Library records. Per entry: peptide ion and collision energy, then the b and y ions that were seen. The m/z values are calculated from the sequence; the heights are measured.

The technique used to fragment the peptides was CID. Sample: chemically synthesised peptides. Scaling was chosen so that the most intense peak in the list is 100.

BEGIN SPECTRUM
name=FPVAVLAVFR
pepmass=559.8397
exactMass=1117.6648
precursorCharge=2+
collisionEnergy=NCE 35
m/e	intensity	assignment
175.119	2	y1
245.128	24	b2
303.192	1	y5++
322.187	15	y2
344.197	21	b3
352.726	1	y6++
388.245	3	y7++
415.234	26	b4
421.256	24	y3
437.779	3	y8++
486.305	91	y9++
492.293	69	y4
514.302	41	b5
605.377	98	y5
627.386	27	b6
698.424	12	b7
704.445	69	y6
775.482	100	y7
797.492	8	b8
874.551	62	y8
944.560	3	b9
971.604	4	y9
END SPECTRUM

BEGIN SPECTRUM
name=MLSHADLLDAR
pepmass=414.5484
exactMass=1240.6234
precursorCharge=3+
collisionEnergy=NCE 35
m/e	intensity	assignment
175.119	1	y1
181.095	1	y3++
235.115	1	b4++
237.637	6	y4++
245.132	11	b2
246.156	38	y2
270.634	1	b5++
294.179	1	y5++
328.147	5	b6++
332.164	1	b3
351.693	1	y6++
361.183	35	y3
384.689	8	b7++
387.211	2	y7++
441.231	7	b8++
455.741	4	y8++
469.223	2	b4
474.267	17	y4
498.745	100	b9++
499.257	100	y9++
540.260	1	b5
555.799	66	y10++
587.351	4	y5
655.287	6	b6
702.378	2	y6
768.371	14	b7
773.415	2	y7
881.455	1	b8
END SPECTRUM

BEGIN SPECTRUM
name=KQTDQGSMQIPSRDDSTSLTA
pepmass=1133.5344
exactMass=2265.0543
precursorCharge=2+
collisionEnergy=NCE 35
m/e	intensity	assignment
358.208	1	b3
391.219	1	y4
473.235	19	b4
492.266	2	y5
559.269	1	b10++
575.273	1	y11++
579.298	3	y6
601.294	4	b5
607.795	1	b11++
651.311	1	b12++
658.315	4	b6
694.325	3	y7
729.362	1	b13++
745.348	3	b7
761.364	1	y14++
786.875	5	b14++
809.352	3	y8
833.391	2	y16++
844.389	23	b15++
876.388	7	b8
887.905	4	b16++
897.420	5	y17++
938.429	12	b17++
965.453	7	y9
1004.447	15	b9
1005.458	3	y19++
1038.487	75	b19++
1052.485	8	y10
1069.487	38	y20++
1089.011	47	b20++
1117.531	42	b10
1149.538	100	y11
1214.583	2	b11
1262.622	17	y12
1301.615	2	b12
1390.681	8	y13
1457.717	4	b13
1521.721	5	y14
1572.744	15	b14
1608.753	4	y15
1665.775	11	y16
1687.770	16	b15
1774.802	1	b16
1793.833	30	y17
1875.850	1	b17
1908.860	3	y18
1962.882	1	b18
END SPECTRUM

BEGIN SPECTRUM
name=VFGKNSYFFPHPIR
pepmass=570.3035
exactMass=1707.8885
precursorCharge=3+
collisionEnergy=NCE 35
m/e	intensity	assignment
175.119	5	y1
193.132	1	y3++
247.144	8	b2
261.661	13	y4++
273.655	2	b5++
288.203	4	y2
304.166	4	b3
310.187	36	y5++
317.171	4	b6++
383.722	9	y6++
385.256	50	y3
398.703	6	b7++
432.261	8	b4
457.256	20	y7++
472.237	13	b8++
522.315	25	y4
538.787	26	y8++
546.303	28	b5
582.303	7	y9++
594.298	3	b10++
619.367	100	y5
633.336	9	b6
639.325	28	y10++
662.827	9	b11++
703.372	10	y11++
711.354	9	b12++
731.883	99	y12++
766.436	22	y6
767.896	13	b13++
796.399	11	b7
805.417	19	y13++
913.504	11	y7
943.467	27	b8
1076.568	1	y8
1090.536	17	b9
1163.600	1	y9
1187.588	1	b10
1277.643	1	y10
END SPECTRUM

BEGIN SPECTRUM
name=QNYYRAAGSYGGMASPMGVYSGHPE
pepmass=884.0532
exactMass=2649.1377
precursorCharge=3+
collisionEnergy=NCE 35
m/e	intensity	assignment
363.172	1	b5++
382.172	1	y3
406.172	2	b3
423.193	2	y8++
434.209	2	b7++
439.194	3	y4
462.720	1	b8++
526.226	9	y5
537.240	23	y10++
569.235	5	b4
580.756	9	y11++
587.767	3	b10++
616.274	8	y12++
616.278	8	b11++
644.789	10	b12++
681.794	4	y13++
689.289	26	y6
710.305	25	y14++
710.309	25	b13++
725.337	5	b5
745.828	37	b14++
788.357	8	y7
789.344	64	b15++
796.374	8	b6
820.348	18	y16++
845.379	21	y8
867.411	31	b7
892.374	3	y18++
903.390	6	b17++
924.432	3	b8
927.893	3	y19++
931.901	5	b18++
963.411	5	y20++
976.419	6	y9
981.435	19	b19++
1011.464	6	b9
1041.462	4	y21++
1062.967	15	b20++
1073.472	100	y10
1106.483	4	b21++
1122.994	6	y22++
1160.504	55	y11
1174.528	6	b10
1203.523	8	b23++
1204.525	12	y23++
1231.541	17	y12
1231.549	17	b11
1252.050	1	b24++
1261.547	3	y24++
1288.571	2	b12
1362.582	2	y13
1419.603	5	y14
1419.611	5	b13
1476.625	2	y15
1490.648	1	b14
1577.680	5	b15
END SPECTRUM

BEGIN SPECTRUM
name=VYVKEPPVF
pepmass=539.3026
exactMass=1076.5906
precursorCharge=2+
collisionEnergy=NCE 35
m/e	intensity	assignment
166.086	14	y1
263.139	45	b2
265.155	1	y2
310.176	1	b5++
358.703	1	y6++
362.207	15	y3
407.229	19	b7++
408.237	6	y7++
456.763	37	b8++
459.260	21	y4
490.302	9	b4
588.303	4	y5
619.345	18	b5
716.398	32	y6
813.451	2	b7
815.466	100	y7
912.519	57	b8
978.529	3	y8
END SPECTRUM

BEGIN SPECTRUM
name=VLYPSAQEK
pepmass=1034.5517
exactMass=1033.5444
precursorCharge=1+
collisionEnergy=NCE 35
m/e	intensity	assignment
376.223	1	b3
404.214	3	y3
473.276	1	b4
475.251	7	y4
560.308	1	b5
562.283	4	y5
631.345	4	b6
659.336	100	y6
759.404	5	b7
822.399	49	y7
888.446	10	b8
935.483	3	y8
END SPECTRUM

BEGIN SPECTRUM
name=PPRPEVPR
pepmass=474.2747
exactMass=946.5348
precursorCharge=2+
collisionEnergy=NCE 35
m/e	intensity	assignment
175.119	20	y1
195.113	5	b2
224.637	1	b4++
250.645	1	y4++
272.172	14	y2
289.158	2	b5++
299.171	3	y5++
338.692	5	b6++
351.214	25	b3
371.240	89	y3
377.222	68	y6++
387.219	6	b7++
425.748	39	y7++
448.267	5	b4
500.283	2	y4
577.309	89	b5
597.336	100	y5
676.378	47	b6
753.437	3	y6
773.430	15	b7
850.489	2	y7
END SPECTRUM

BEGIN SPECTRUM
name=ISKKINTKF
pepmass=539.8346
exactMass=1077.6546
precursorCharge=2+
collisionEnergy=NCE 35
m/e	intensity	assignment
166.086	1	y1
201.123	2	b2
229.160	1	b4++
255.140	1	y4++
294.181	2	y2
329.218	3	b3
375.729	1	y6++
393.248	1	b7++
395.229	1	y3
439.777	14	y7++
457.295	100	b8++
457.313	100	b4
483.293	14	y8++
509.272	9	y4
570.397	4	b5
622.356	5	y5
684.440	3	b6
750.451	11	y6
785.488	5	b7
878.546	4	y7
913.583	1	b8
965.578	2	y8
END SPECTRUM

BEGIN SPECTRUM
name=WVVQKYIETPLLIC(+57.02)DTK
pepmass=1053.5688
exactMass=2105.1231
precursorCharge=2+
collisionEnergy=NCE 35
m/e	intensity	assignment
363.187	4	y3
385.223	7	b3
480.265	1	y8++
513.282	12	b4
523.218	38	y4
574.311	2	b9++
595.310	1	y10++
636.302	35	y5
641.377	16	b5
679.379	2	b11++
733.384	2	y12++
749.386	23	y6
792.463	4	b13++
797.431	16	y13++
804.440	43	b6
862.470	18	y7
872.479	4	b14++
910.995	7	y15++
917.524	36	b7
929.992	3	b15++
959.523	84	y8
960.529	100	y16++
980.516	11	b16++
1046.567	30	b8
1060.571	28	y9
1147.615	34	b9
1189.613	68	y10
1244.667	1	b10
1302.697	57	y11
1357.751	8	b11
1465.761	75	y12
1470.836	10	b12
1583.920	14	b13
1593.856	17	y13
1721.914	2	y14
1743.950	2	b14
1820.983	2	y15
1858.977	4	b15
1920.051	1	y16
1960.025	1	b16
END SPECTRUM

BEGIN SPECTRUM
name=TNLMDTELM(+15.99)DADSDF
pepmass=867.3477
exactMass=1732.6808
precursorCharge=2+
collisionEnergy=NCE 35
m/e	intensity	assignment
281.113	6	y2
329.182	15	b3
368.145	15	y3
460.222	24	b4
483.172	27	y4
554.209	3	y5
575.249	56	b5
669.236	58	y6
676.297	77	b6
805.340	100	b7
816.272	44	y7
918.424	32	b8
929.356	69	y8
1058.398	43	y9
1065.459	57	b9
1159.446	44	y10
1180.486	7	b10
1251.523	41	b11
1274.473	34	y11
1366.550	34	b12
1405.513	11	y12
1453.582	6	b13
1518.597	4	y13
1568.609	12	b14
END SPECTRUM